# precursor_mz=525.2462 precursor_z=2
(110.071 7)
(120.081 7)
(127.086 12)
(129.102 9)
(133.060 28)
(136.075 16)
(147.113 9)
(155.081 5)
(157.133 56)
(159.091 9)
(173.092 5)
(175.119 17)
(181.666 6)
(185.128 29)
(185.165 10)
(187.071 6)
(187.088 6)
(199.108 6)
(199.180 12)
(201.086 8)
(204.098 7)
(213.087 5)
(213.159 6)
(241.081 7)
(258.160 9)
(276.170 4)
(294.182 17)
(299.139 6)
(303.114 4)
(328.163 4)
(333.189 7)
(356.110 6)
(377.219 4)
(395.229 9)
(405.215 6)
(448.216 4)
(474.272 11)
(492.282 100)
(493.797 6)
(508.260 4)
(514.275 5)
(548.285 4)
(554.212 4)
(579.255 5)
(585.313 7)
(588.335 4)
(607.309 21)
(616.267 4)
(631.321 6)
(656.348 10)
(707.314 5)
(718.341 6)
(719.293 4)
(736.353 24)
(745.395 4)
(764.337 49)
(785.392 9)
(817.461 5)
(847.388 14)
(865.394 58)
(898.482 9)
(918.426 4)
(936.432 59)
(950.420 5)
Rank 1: VWGQMDSAR 90%
Mods: none
Molecular formula: C44H68N14O14S
Monoisotopic mass: 1048.4760 Da
Intensity explained: 14%
Bonds covered: 7 of 8
Source protein: Glutamate--cysteine ligase EgtA (egtA, P9WPK7)
Taxon: Mycobacterium tuberculosis
Residues the ladder does not order: S7-A8
Identified fragments:
(110.071 7) "n/a"
(120.081 7) "n/a"
(127.086 12) "n/a"
(129.102 9) "n/a"
(133.060 28) "n/a"
(136.075 16) "n/a"
(147.113 9) "n/a"
(155.081 5) "n/a"
(157.133 56) "n/a"
(159.091 9) "imm W"
(173.092 5) "n/a"
(175.119 17) "y1"
(181.666 6) "n/a"
(185.128 29) "n/a"
(185.165 10) "n/a"
(187.071 6) "n/a"
(187.088 6) "n/a"
(199.108 6) "n/a"
(199.180 12) "n/a"
(201.086 8) "n/a"
(204.098 7) "n/a"
(213.087 5) "n/a"
(213.159 6) "n/a"
(241.081 7) "n/a"
(258.160 9) "a2"
(276.170 4) "n/a"
(294.182 17) "n/a"
(299.139 6) "n/a"
(303.114 4) "n/a"
(328.163 4) "n/a"
(333.189 7) "y3"
(356.110 6) "n/a"
(377.219 4) "n/a"
(395.229 9) "n/a"
(405.215 6) "n/a"
(448.216 4) "y4"
(474.272 11) "n/a"
(492.282 100) "n/a"
(493.797 6) "n/a"
(508.260 4) "n/a"
(514.275 5) "n/a"
(548.285 4) "n/a"
(554.212 4) "n/a"
(579.255 5) "y5"
(585.313 7) "n/a"
(588.335 4) "n/a"
(607.309 21) "n/a"
(616.267 4) "n/a"
(631.321 6) "n/a"
(656.348 10) "n/a"
(707.314 5) "y6"
(718.341 6) "n/a"
(719.293 4) "n/a"
(736.353 24) "n/a"
(745.395 4) "n/a"
(764.337 49) "y7"
(785.392 9) "n/a"
(817.461 5) "n/a"
(847.388 14) "n/a"
(865.394 58) "n/a"
(898.482 9) "n/a"
(918.426 4) "n/a"
(936.432 59) "n/a"
(950.420 5) "y8"
Probable co-eluting peptide: ILSTGGM[+15.9949]LEAAHTTR (3+, m/z 525.27): y4 514.275, y5 585.313, y6 656.348, y7 785.392

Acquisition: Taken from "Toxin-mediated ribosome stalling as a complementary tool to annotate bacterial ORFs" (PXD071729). Species: Mycobacterium tuberculosis H37Rv. Protease for the digest: trypsin. Instrument used: Orbitrap Eclipse.